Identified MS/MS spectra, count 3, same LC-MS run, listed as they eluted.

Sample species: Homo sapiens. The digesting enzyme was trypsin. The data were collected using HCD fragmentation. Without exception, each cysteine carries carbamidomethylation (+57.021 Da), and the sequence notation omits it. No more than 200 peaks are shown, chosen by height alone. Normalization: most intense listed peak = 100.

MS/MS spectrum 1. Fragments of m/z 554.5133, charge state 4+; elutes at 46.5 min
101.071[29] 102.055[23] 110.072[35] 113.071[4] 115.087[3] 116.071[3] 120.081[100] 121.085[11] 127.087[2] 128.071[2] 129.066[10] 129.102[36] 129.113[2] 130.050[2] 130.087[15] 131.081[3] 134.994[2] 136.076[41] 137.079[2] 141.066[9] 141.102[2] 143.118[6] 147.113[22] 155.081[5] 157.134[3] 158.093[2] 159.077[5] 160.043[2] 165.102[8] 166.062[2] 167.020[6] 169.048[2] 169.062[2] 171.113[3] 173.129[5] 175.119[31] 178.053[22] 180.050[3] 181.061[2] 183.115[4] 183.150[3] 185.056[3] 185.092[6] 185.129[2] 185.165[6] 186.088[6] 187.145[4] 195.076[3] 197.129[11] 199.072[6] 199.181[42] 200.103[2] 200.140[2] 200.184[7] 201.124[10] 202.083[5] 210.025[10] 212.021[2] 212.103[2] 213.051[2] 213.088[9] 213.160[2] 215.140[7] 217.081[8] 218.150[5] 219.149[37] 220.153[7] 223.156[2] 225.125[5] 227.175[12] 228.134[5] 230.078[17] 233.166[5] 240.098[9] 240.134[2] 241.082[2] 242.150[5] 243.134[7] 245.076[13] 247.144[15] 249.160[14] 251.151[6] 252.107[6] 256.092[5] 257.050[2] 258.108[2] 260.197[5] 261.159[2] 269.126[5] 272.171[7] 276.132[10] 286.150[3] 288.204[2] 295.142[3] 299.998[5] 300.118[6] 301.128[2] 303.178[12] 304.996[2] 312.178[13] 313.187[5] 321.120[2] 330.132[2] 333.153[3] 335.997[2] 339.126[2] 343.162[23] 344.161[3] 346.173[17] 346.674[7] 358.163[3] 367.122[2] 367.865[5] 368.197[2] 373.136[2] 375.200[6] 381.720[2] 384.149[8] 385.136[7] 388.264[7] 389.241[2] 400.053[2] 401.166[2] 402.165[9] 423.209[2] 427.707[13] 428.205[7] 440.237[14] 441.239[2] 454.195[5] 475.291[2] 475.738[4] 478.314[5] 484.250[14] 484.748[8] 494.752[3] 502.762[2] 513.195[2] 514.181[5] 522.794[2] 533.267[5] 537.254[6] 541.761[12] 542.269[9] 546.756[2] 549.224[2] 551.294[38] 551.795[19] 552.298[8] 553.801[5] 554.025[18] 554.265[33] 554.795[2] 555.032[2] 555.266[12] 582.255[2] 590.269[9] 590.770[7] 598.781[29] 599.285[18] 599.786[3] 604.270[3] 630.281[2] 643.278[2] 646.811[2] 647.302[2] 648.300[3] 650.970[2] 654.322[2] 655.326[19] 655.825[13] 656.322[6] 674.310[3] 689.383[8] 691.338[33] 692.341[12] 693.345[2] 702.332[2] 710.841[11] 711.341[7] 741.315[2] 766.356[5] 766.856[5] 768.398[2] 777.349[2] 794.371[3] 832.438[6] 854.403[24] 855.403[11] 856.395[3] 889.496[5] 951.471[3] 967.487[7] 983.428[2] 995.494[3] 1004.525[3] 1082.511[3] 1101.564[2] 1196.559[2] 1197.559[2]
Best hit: VFQGTDEQLNDLYHNHQR at M+1
Estimated probability: 0.90
Formula: C95H140N30O32
Bond coverage: 14 of 17
Observed mass: 2214.024 Da (M+1 peak)
Residues the ladder does not order: V1-F2, G4-T5, H14-N15
Fragment ions: imm Q (101.071) | imm E (102.055) | imm H (110.072) | imm F (120.081) | imm F M+1 (121.085) | imm R (129.113) | int. GT-CO (131.081) | imm Y (136.076) | imm Y M+1 (137.079) | int. GT-H2O (141.066) | y1-NH3 (158.093) | int. GT (159.077) | y1 (175.119) | int. QG (186.088) | int. TD-H2O (199.072) | int. LN-CO (200.140) | int. ND-CO (202.083) | int. TD (217.081) | a2 (219.149) | a2 M+1 (220.153) | int. LN (228.134) | int. ND (230.078) | int. EQ-H2O (240.098) | int. QL (242.150) | int. DE (245.076) | b2 (247.144) | int. HN (252.107) | int. EQ (258.108) | y2-NH3 (286.150) | int. YH (301.128) | y2 (303.178) | int. LND (343.162) | y5²⁺ (346.173) | y5²⁺ M+1 (346.674) | int. DEQ (373.136) | b3 (375.200) | int. QGTD (402.165) | y3-NH3 (423.209) | y6²⁺ (427.707) | y6²⁺ M+1 (428.205) | y3 (440.237) | y3 M+1 (441.239) | y7-NH3²⁺ (475.738) | y7²⁺ (484.250) | y7²⁺ M+1 (484.748) | b5 (533.267) | y4-NH3 (537.254) | y8²⁺ (541.761) | prec⁴⁺ (554.265) | y9-NH3²⁺ (590.269) | y9-NH3²⁺ M+1 (590.770) | y9²⁺ (598.781) | y9²⁺ M+1 (599.285) | y9²⁺ M+2 (599.786) | y10-NH3²⁺ (646.811) | b6 (648.300) | y10²⁺ (655.326) | y10²⁺ M+1 (655.825) | y10²⁺ M+2 (656.322) | y5-NH3 (674.310) | y5 (691.338) | y5 M+1 (692.341) | y5 M+2 (693.345) | y11-NH3²⁺ (710.841) | y11-NH3²⁺ M+1 (711.341) | b7 (777.349) | y6 (854.403) | y6 M+1 (855.403) | y7 (967.487) | y8 (1082.511) | y9 (1196.559) | y9 M+1 (1197.559)

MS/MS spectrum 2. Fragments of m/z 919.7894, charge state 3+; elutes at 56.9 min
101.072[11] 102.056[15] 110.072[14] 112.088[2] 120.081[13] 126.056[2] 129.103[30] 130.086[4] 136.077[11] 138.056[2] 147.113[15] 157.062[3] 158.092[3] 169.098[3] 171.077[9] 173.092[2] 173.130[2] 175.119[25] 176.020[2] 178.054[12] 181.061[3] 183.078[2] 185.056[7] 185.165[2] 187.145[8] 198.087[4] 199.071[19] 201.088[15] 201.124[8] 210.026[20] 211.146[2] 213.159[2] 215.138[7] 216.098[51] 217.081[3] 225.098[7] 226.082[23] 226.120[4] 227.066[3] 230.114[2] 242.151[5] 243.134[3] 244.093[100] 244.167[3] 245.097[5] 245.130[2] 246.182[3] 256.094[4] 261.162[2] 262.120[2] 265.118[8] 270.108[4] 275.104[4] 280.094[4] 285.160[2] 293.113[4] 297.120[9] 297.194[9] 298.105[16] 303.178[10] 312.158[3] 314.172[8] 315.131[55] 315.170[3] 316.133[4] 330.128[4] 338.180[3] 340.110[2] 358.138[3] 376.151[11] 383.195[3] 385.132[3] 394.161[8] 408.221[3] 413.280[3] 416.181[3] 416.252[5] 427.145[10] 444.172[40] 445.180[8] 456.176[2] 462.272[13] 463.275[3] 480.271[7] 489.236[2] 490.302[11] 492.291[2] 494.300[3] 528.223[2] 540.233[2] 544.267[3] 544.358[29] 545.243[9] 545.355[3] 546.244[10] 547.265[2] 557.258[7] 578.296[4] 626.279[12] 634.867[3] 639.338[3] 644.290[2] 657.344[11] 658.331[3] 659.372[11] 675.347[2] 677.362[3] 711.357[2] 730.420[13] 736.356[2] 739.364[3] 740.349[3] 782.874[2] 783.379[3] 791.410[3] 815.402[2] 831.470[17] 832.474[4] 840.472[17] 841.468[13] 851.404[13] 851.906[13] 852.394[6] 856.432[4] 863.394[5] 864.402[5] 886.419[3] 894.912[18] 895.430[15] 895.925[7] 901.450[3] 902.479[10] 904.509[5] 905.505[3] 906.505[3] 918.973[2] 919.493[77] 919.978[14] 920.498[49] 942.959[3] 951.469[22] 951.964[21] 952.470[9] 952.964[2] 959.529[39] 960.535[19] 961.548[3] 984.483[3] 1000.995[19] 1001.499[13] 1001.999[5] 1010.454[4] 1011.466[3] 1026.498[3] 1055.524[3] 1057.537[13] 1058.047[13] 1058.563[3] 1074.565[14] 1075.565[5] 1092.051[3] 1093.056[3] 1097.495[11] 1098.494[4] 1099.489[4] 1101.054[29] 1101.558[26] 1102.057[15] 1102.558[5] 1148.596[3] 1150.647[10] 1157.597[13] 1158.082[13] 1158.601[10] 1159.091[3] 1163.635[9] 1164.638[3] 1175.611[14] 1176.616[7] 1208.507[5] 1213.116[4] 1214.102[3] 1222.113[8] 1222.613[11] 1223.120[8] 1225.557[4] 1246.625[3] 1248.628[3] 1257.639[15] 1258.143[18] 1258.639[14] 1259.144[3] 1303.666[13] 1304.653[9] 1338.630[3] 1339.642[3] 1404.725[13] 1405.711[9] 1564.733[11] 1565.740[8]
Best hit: NEAELSLVLSHCTGATDGATADKIQR
Estimated probability: 0.99
Formula: C113H189N35O43S
Precursor error: +2.3 ppm
Bond coverage: 21 of 25
Observed mass: 2756.346 Da
Residues the ladder does not order: N1-E2, G18-A19, A21-D22, K23-I24
Fragment ions: imm Q (101.072) | imm E (102.056) | imm H (110.072) | imm R-NH3 (112.088) | y1-NH3 (158.092) | int. AT (173.092) | int. LS-CO (173.130) | y1 (175.119) | int. EA-H2O (183.078) | int. LV-CO (185.165) | int. TD-H2O (199.071) | int. EA (201.088) | int. LS (201.124) | int. LV (213.159) | int. EL-CO (215.138) | a2 (216.098) | int. TD (217.081) | int. SH (225.098) | b2-H2O (226.082) | b2-NH3 (227.066) | int. TGA (230.114) | int. IQ (242.151) | int. EL (243.134) | b2 (244.093) | b2 M+1 (245.097) | b3-H2O (297.120) | b3-NH3 (298.105) | y2 (303.178) | int. AEL (314.172) | b3 (315.131) | b3 M+1 (316.133) | int. EAE (330.128) | int. LSH (338.180) | int. SHC (385.132) | a4 (416.181) | b4-NH3 (427.145) | b4 (444.172) | b4 M+1 (445.180) | y9²⁺ (480.271) | b5-NH3 (540.233) | y4 (544.358) | b5 (557.258) | b6-H2O (626.279) | b6 (644.290) | y6 (730.420) | b7-H2O (739.364) | b7-NH3 (740.349) | y15²⁺ (782.874) | b15-NH3²⁺ (783.379) | y7 (831.470) | y7 M+1 (832.474) | y16²⁺ (851.404) | y16²⁺ M+1 (851.906) | b8 (856.432) | y17²⁺ (894.912) | y18-NH3²⁺ (942.959) | y18²⁺ (951.469) | y18²⁺ M+1 (951.964) | y18²⁺ M+2 (952.470) | y18²⁺ M+3 (952.964) | y9 (959.529) | y9 M+1 (960.535) | y19²⁺ (1000.995) | y19²⁺ M+1 (1001.499) | y19²⁺ M+2 (1001.999) | y20²⁺ (1057.537) | y20²⁺ M+1 (1058.047) | y10 (1074.565) | y10 M+1 (1075.565) | y21-H2O²⁺ (1092.051) | y21²⁺ (1101.054) | y21²⁺ M+1 (1101.558) | y21²⁺ M+2 (1102.057) | y21²⁺ M+3 (1102.558) | y22-H2O²⁺ (1148.596) | y22²⁺ (1157.597) | y11 (1175.611) | y11 M+1 (1176.616) | y23-H2O²⁺ (1213.116) | y23²⁺ (1222.113) | y23²⁺ M+1 (1222.613) | y23²⁺ M+2 (1223.120) | y12 (1246.625) | y24-H2O²⁺ (1248.628) | y24²⁺ (1257.639) | y24²⁺ M+1 (1258.143) | y24²⁺ M+2 (1258.639) | y24²⁺ M+3 (1259.144) | y13 (1303.666) | y14 (1404.725) | y15 (1564.733) | y15 M+1 (1565.740)

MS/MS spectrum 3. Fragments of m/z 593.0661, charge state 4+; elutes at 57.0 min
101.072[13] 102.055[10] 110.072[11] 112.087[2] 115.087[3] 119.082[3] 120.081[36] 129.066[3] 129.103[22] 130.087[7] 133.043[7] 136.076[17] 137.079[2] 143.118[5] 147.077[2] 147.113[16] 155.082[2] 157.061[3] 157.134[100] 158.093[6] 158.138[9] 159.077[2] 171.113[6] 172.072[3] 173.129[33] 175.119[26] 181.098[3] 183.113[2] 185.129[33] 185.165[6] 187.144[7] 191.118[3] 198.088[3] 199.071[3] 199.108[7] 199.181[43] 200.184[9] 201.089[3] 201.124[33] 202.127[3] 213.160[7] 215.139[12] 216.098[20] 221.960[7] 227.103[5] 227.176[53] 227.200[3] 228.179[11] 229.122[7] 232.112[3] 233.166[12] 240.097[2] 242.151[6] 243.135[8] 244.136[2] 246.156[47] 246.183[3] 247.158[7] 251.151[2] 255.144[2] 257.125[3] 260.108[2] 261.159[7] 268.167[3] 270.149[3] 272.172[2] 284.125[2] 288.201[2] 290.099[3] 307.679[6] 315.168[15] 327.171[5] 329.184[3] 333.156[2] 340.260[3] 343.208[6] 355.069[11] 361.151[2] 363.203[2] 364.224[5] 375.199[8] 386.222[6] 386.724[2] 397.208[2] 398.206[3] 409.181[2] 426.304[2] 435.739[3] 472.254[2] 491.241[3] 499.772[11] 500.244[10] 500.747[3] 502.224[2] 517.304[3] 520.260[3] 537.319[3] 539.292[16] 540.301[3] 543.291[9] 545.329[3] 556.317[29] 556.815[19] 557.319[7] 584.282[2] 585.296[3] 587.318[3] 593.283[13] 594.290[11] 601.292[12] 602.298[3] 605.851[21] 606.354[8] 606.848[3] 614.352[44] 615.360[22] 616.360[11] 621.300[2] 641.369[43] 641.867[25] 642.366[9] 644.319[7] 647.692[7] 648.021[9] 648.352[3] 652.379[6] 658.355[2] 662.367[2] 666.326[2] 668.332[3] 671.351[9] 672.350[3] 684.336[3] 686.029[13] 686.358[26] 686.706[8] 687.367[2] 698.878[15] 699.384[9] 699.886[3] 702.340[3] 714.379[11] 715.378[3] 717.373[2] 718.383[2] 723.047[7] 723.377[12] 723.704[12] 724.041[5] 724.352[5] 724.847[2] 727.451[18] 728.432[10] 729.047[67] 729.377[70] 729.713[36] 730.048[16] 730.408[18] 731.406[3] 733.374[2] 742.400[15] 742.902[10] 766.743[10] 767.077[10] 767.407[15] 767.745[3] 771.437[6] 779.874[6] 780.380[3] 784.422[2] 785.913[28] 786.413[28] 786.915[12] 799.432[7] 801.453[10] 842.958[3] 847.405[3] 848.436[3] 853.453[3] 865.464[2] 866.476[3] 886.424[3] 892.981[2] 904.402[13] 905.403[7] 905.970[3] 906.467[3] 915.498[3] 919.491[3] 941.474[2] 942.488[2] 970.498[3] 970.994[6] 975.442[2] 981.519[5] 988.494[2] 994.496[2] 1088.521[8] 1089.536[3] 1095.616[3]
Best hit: ALEDRTISSDAVLQRLPEEAR
Estimated probability: 0.99
Formula: C99H169N31O36
Precursor error: +0.3 ppm
Bond coverage: 19 of 20
Observed mass: 2368.235 Da
Residues the ladder does not order: P17-E18
Fragment ions: imm Q (101.072) | imm E (102.055) | imm R-NH3 (112.087) | int. AV-CO (143.118) | a2 (157.134) | y1-NH3 (158.093) | a2 M+1 (158.138) | int. AV (171.113) | int. IS-CO (173.129) | y1 (175.119) | int. IS-H2O (183.113) | b2 (185.129) | int. VL-CO (185.165) | int. TI-CO (187.144) | int. PE-CO (199.108) | int. EA (201.089) | int. IS (201.124) | int. IS M+1 (202.127) | int. VL (213.160) | int. TI (215.139) | int. PE (227.103) | int. LQ (242.151) | int. LE (243.135) | int. LE M+1 (244.136) | y2 (246.156) | y2 M+1 (247.158) | int. SSD (290.099) | y3 (375.199) | y7²⁺ (435.739) | y8²⁺ (499.772) | int. EDRT (502.224) | y9²⁺ (556.317) | y9²⁺ M+1 (556.815) | y9²⁺ M+2 (557.319) | b5 (585.296) | y5 (601.292) | y5 M+1 (602.298) | y10²⁺ (605.851) | y10²⁺ M+1 (606.354) | b12-NH3²⁺ (621.300) | y11²⁺ (641.369) | y11²⁺ M+1 (641.867) | y11²⁺ M+2 (642.366) | y17³⁺ (647.692) | y17³⁺ M+1 (648.021) | y17³⁺ M+2 (648.352) | a6 (658.355) | b6-H2O (668.332) | y18³⁺ (686.029) | b6 (686.358) | b6 M+1 (687.367) | y12²⁺ (698.878) | y12²⁺ M+1 (699.384) | y12²⁺ M+2 (699.886) | y6 (714.379) | y6 M+1 (715.378) | y19³⁺ (729.047) | y19³⁺ M+1 (729.377) | y19³⁺ M+2 (729.713) | y19³⁺ M+3 (730.048) | y13²⁺ (742.400) | y13²⁺ M+1 (742.902) | y20³⁺ (766.743) | y20³⁺ M+1 (767.077) | y20³⁺ M+2 (767.407) | y20³⁺ M+3 (767.745) | a7 (771.437) | y14²⁺ (785.913) | y14²⁺ M+1 (786.413) | y14²⁺ M+2 (786.915) | b7 (799.432) | y7-NH3 (853.453) | y16²⁺ (892.981) | y8-NH3 (981.519) | b10 (1088.521)